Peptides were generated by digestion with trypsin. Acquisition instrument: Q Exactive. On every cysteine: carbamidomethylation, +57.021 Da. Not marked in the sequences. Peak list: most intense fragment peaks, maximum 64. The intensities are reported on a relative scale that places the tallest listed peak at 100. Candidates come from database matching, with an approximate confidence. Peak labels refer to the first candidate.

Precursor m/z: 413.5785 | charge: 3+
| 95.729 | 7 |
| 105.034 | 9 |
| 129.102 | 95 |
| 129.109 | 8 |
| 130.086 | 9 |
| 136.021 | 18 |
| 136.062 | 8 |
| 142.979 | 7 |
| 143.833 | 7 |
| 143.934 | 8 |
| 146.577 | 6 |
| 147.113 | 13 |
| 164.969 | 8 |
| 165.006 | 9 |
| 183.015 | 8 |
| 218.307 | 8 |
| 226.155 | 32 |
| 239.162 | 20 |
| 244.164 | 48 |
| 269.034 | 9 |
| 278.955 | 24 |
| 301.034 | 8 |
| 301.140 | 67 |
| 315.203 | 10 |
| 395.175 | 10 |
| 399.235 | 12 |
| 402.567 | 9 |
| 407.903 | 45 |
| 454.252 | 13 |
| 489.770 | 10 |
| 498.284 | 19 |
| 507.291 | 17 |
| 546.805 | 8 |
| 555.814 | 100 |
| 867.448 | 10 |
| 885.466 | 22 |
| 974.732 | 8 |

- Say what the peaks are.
  129.10,y1-H2O
130.09,y1-NH3
147.11,y1
226.16,b2
244.16,y2
315.20,y3
407.90,p-NH3³⁺
454.25,b8-NH3²⁺
489.77,b9-NH3²⁺
498.28,b9²⁺
507.29,y9²⁺
546.81,b10²⁺
555.81,y10²⁺
885.47,y8

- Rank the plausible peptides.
    KPKKEANQAPK: confident